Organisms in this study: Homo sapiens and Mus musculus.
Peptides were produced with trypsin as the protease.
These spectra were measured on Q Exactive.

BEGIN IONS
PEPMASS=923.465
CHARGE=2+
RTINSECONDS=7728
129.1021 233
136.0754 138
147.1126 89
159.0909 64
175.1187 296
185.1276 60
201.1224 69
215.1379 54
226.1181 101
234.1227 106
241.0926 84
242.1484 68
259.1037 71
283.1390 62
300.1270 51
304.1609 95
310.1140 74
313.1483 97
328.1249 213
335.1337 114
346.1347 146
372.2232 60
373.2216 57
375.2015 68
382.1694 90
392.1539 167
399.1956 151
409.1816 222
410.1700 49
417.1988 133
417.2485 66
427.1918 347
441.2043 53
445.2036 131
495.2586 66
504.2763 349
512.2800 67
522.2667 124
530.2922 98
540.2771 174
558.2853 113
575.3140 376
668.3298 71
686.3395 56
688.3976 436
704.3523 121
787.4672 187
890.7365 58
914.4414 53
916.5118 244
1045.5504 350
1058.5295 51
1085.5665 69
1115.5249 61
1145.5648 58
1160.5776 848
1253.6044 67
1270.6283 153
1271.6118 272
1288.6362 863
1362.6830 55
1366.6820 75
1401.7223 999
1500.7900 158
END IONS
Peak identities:
175.1187 → y1
185.1276 → LA internal
201.1224 → SL internal
241.0926 → b4-H2O
242.1484 → LQ internal
259.1037 → b4
304.1609 → y2
328.1249 → b5-H2O
346.1347 → b5
417.2485 → y3
427.1918 → b6-H2O
445.2036 → b6
504.2763 → y4
530.2922 → a7
540.2771 → b7-H2O
558.2853 → b7
575.3140 → y5
668.3298 → b8-H2O
686.3395 → b8
688.3976 → y6
787.4672 → y7
916.5118 → y8
1045.5504 → y9
1160.5776 → y10
1253.6044 → b13-H2O
1270.6283 → y11-H2O
1271.6118 → b13
1288.6362 → y11
1401.7223 → y12
1500.7900 → y13
Plausible peptides:
1) GGSGSVLQDEEVLASLER: high, 99%
PTMs: none
Elemental formula: C76H128N22O31
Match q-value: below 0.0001
From protein: Ubiquitin-associated protein 1 (UBAP1, Q9NZ09)
Measured neutral mass: 1844.915 Da
Stretches of unproven order: G1-G4